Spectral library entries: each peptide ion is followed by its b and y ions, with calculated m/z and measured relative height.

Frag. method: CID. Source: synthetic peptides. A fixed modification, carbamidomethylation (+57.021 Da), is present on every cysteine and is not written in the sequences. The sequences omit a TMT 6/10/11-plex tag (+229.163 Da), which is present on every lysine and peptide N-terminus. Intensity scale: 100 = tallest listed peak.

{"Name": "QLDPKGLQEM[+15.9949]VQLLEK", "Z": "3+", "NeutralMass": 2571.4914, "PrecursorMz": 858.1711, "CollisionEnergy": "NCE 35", "peak_list": [[994.09, 100, "y13^2"], [586.34, 72, "b3"], [807.95, 21, "b10^2"], [1338.81, 16, "b8"], [734.43, 11, "b9^2"], [978.06, 11, "b13^2"], [376.28, 10, "y1"], [618.40, 10, "y3"], [669.91, 8, "b8^2"], [731.49, 8, "y4"], [921.51, 8, "b12^2"], [1099.12, 8, "b15^2"], [505.32, 7, "y2"], [605.88, 5, "b7^2"], [958.61, 5, "y6"], [1034.60, 4, "b14^2"], [1051.60, 4, "y14^2"], [358.23, 3, "b1"], [471.31, 3, "b2"], [945.56, 3, "y12^2"], [1105.65, 2, "y7"], [1108.14, 2, "y15^2"], [1210.76, 2, "b7"], [520.83, 1, "b5^2"], [549.34, 1, "b6^2"], [617.85, 1, "y8^2"], [683.39, 1, "b4"], [1040.65, 1, "b5"], [1097.67, 1, "b6"], [1234.69, 1, "y8"], [1362.75, 1, "y9"]]}

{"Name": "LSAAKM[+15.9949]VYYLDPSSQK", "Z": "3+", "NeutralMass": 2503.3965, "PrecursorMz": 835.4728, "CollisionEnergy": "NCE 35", "peak_list": [[775.45, 100, "y5"], [865.48, 87, "b11^2"], [807.97, 34, "b10^2"], [751.43, 17, "b9^2"], [669.90, 15, "b8^2"], [890.48, 13, "y6"], [465.31, 6, "b5^2"], [588.36, 6, "b7^2"], [1003.56, 6, "y7"], [1166.63, 6, "y8"], [1175.72, 6, "b7"], [343.25, 4, "b1"], [376.28, 4, "y1"], [538.83, 4, "b6^2"], [591.37, 4, "y3"], [678.40, 4, "y4"], [1081.58, 4, "y15^2"], [1329.69, 4, "y9"], [430.29, 2, "b2"], [504.33, 2, "y2"], [572.36, 2, "b4"]]}

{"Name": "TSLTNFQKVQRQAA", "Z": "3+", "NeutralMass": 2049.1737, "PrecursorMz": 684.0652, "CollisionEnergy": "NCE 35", "peak_list": [[860.49, 100, "y13^2"], [739.44, 89, "b9^2"], [803.47, 89, "b10^2"], [689.91, 63, "b8^2"], [760.43, 56, "y11^2"], [672.38, 48, "y6"], [652.89, 44, "y9^2"], [746.42, 44, "b5"], [573.31, 33, "y5"], [531.33, 30, "b3"], [632.38, 30, "b4"], [579.35, 26, "y8^2"], [816.97, 22, "y12^2"], [515.32, 19, "y7^2"], [709.91, 19, "y10^2"], [881.52, 19, "b11^2"], [893.49, 19, "b6"], [331.22, 15, "b1"], [418.25, 15, "b2"], [445.25, 15, "y4"], [1021.55, 15, "b7"], [1029.64, 15, "y7"], [1157.70, 7, "y8"], [287.16, 4, "y5^2"]]}

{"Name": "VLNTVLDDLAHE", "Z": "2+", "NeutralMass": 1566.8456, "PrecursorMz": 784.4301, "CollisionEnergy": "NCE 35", "peak_list": [[1283.74, 100, "b10"], [710.90, 52, "b11^2"], [1099.62, 51, "b8"], [984.59, 34, "b7"], [756.48, 33, "b5"], [1212.70, 31, "b9"], [285.12, 24, "y2"], [584.27, 17, "y5"], [657.41, 12, "b4"], [869.57, 12, "b6"], [469.24, 10, "y4"], [356.16, 8, "y3"], [1239.62, 8, "y11"], [812.38, 7, "y7"], [556.37, 6, "b3"], [699.29, 6, "y6"], [329.24, 5, "b1"], [442.32, 5, "b2"], [456.23, 4, "y8^2"], [911.45, 4, "y8"], [1126.54, 4, "y10"], [1012.49, 3, "y9"], [563.77, 2, "y10^2"], [620.31, 2, "y11^2"], [1420.80, 1, "b11"]]}

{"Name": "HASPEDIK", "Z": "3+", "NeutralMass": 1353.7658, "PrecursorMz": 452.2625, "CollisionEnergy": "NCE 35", "peak_list": [[433.71, 100, "b6^2"], [376.28, 58, "y1"], [489.36, 41, "y2"], [415.74, 31, "y5^2"], [490.26, 25, "b7^2"], [263.15, 16, "b3^2"], [604.39, 13, "y3"], [830.48, 12, "y5"], [438.27, 3, "b2"], [525.30, 3, "b3"], [733.43, 3, "y4"], [367.23, 2, "b1"], [866.42, 2, "b6"], [376.20, 1, "b5^2"]]}

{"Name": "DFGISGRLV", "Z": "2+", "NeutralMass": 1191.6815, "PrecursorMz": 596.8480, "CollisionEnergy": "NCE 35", "peak_list": [[481.77, 100, "b7^2"], [848.50, 59, "y8"], [345.20, 39, "b1"], [662.37, 39, "b4"], [749.40, 19, "b5"], [538.31, 18, "b8^2"], [701.43, 17, "y7"], [549.29, 14, "b3"], [492.27, 10, "b2"], [531.32, 10, "y5"], [806.42, 9, "b6"], [444.29, 4, "y4"], [644.41, 4, "y6"], [231.17, 3, "y2"]]}

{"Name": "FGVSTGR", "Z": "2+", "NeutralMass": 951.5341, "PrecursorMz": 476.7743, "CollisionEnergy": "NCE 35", "peak_list": [[576.31, 100, "y6"], [533.33, 93, "b3"], [620.36, 72, "b4"], [778.43, 65, "b6"], [377.24, 50, "b1"], [721.41, 48, "b5"], [175.12, 31, "y1"], [420.22, 26, "y4"], [434.26, 26, "b2"], [519.29, 13, "y5"], [333.19, 9, "y3"], [232.14, 7, "y2"]]}

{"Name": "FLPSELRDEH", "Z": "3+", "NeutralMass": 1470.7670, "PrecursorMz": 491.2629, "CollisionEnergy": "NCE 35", "peak_list": [[658.86, 100, "b9^2"], [594.33, 48, "b8^2"], [335.17, 45, "y5^2"], [803.45, 24, "b5"], [377.24, 16, "b1"], [156.08, 8, "y1"], [669.33, 6, "y5"], [285.12, 5, "y2"], [536.82, 5, "b7^2"], [556.25, 5, "y4"], [400.15, 3, "y3"], [674.41, 3, "b4"], [798.37, 3, "y6"], [885.41, 3, "y7"], [548.28, 2, "y9^2"], [982.46, 2, "y8"]]}

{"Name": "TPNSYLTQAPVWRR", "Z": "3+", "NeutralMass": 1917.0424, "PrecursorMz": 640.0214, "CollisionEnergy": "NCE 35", "peak_list": [[872.47, 100, "b13^2"], [794.42, 84, "y13^2"], [792.41, 76, "b5"], [629.35, 56, "b4"], [713.42, 38, "y5"], [905.49, 36, "b6"], [517.30, 33, "y3"], [331.22, 27, "y2"], [357.21, 22, "y5^2"], [507.29, 20, "y8^2"], [392.73, 13, "y6^2"], [542.31, 13, "b3"], [563.83, 13, "y9^2"], [784.46, 13, "y6"], [1006.54, 13, "b7"], [456.76, 11, "y7^2"], [688.88, 11, "y11^2"], [1205.64, 11, "b9"], [259.15, 7, "y3^2"], [912.52, 7, "y7"], [1013.56, 7, "y8"], [1134.60, 7, "b8"], [745.90, 4, "y12^2"], [1401.76, 2, "b11"]]}

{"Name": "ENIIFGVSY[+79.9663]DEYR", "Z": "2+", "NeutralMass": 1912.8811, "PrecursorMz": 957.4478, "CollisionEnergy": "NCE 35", "peak_list": [[903.51, 100, "b6"], [912.31, 54, "y6"], [846.49, 53, "b5"], [1215.47, 51, "y9"], [1068.40, 49, "y8"], [699.42, 48, "b4"], [586.34, 46, "b3"], [1002.58, 40, "b7"], [1328.56, 37, "y10"], [473.26, 29, "b2"], [1447.67, 23, "b10"], [467.22, 21, "y3"], [338.18, 20, "y2"], [1576.71, 18, "b11"], [1555.68, 16, "y12"], [1089.61, 15, "b8"], [825.28, 14, "y5"], [1739.78, 13, "b12"], [1011.38, 12, "y7"], [1441.64, 11, "y11"], [359.21, 10, "b1"], [506.19, 7, "y7^2"], [582.25, 7, "y4"], [778.35, 6, "y12^2"], [664.78, 5, "y10^2"], [1332.64, 5, "b9"], [456.66, 4, "y6^2"], [608.24, 3, "y9^2"], [721.32, 3, "y11^2"]]}

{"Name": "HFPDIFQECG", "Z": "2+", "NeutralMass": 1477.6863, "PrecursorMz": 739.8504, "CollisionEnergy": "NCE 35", "peak_list": [[622.32, 100, "b8^2"], [702.33, 88, "b9^2"], [986.53, 54, "b6"], [839.46, 51, "b5"], [557.80, 42, "b7^2"], [1114.59, 41, "b7"], [514.30, 33, "b2"], [1243.63, 29, "b8"], [965.40, 23, "y8"], [640.24, 18, "y5"], [726.38, 17, "b4"], [493.17, 13, "y4"], [236.07, 10, "y2"], [367.23, 10, "b1"], [365.11, 9, "y3"], [420.23, 8, "b5^2"], [1112.47, 6, "y9"], [493.77, 5, "b6^2"], [753.32, 3, "y6"], [611.35, 2, "b3"]]}